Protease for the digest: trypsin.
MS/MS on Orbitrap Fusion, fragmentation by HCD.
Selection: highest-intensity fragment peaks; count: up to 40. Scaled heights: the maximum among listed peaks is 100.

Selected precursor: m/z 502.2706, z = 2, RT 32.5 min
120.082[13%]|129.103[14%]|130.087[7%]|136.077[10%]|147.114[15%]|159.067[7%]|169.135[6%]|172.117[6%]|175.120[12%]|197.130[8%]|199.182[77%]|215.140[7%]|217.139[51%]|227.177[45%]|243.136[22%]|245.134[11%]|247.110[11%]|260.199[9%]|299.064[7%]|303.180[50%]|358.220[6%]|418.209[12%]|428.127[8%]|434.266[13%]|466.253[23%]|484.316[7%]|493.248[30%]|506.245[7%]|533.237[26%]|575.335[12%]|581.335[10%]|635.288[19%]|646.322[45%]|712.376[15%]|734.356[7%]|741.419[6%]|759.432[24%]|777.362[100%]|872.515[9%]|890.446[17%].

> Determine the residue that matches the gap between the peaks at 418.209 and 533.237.
Gap: 115.028 | Match: aspartate (D) | Residue mass: 115.027

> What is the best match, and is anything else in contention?
LLMLDDQR
Conf.: 99%

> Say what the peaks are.
175.120 -> y1; 199.182 -> a2; 217.139 -> int(LM-CO); 227.177 -> b2; 245.134 -> int(LM); 303.180 -> y2; 358.220 -> b3; 418.209 -> y3; 533.237 -> y4; 646.322 -> y5; 777.362 -> y6; 890.446 -> y7

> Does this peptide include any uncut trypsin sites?
No site was missed.

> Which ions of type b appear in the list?
b2 and b3.

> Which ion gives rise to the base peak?
The peak at m/z 777.362 belongs to y6, i.e. the last 6 residues (MLDDQR), charge 1+.